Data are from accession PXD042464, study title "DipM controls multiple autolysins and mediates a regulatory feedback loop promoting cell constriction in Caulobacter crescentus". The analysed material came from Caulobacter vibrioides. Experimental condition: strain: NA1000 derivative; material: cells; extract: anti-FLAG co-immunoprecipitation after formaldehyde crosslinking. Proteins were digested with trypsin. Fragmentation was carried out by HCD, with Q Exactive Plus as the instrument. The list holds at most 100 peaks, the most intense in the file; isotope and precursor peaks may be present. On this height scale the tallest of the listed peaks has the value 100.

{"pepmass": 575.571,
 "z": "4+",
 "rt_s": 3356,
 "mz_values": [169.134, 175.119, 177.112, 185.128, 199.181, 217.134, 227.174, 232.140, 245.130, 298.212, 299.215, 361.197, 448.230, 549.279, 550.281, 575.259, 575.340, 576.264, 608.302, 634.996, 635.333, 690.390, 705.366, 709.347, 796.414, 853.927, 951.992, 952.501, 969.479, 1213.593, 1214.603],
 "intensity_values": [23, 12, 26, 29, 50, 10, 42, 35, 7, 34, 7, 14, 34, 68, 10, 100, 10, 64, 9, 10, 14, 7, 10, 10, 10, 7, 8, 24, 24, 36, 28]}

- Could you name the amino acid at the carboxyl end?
  Arginine (R).

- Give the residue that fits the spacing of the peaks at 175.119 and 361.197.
  The separation is 186.078, consistent with tryptophan (W) at residue mass 186.079.

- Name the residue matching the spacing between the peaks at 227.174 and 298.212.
  The two peaks differ by 71.038; this matches alanine (A), residue mass 71.037.

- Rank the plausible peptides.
  ILAVPVDKLHPFYTGVTSWR, 0.99

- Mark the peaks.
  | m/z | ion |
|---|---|
| 175.12 | y1 |
| 185.13 | int LA |
| 199.18 | a2 |
| 217.13 | int PF-CO |
| 227.17 | b2 |
| 245.13 | int PF |
| 298.21 | b3 |
| 299.22 | b3 M+1 |
| 361.20 | y2 |
| 448.23 | y3 |
| 549.28 | y4 |
| 550.28 | y4 M+1 |
| 635.00 | y16+++ |
| 635.33 | y16+++ M+1 |
| 690.39 | int PVDKLH |
| 705.37 | y6 |
| 796.41 | y13++ |
| 853.93 | y14++ |
| 951.99 | y16++ |
| 969.48 | y8 |
| 1213.59 | y10 |
| 1214.60 | y10 M+1 |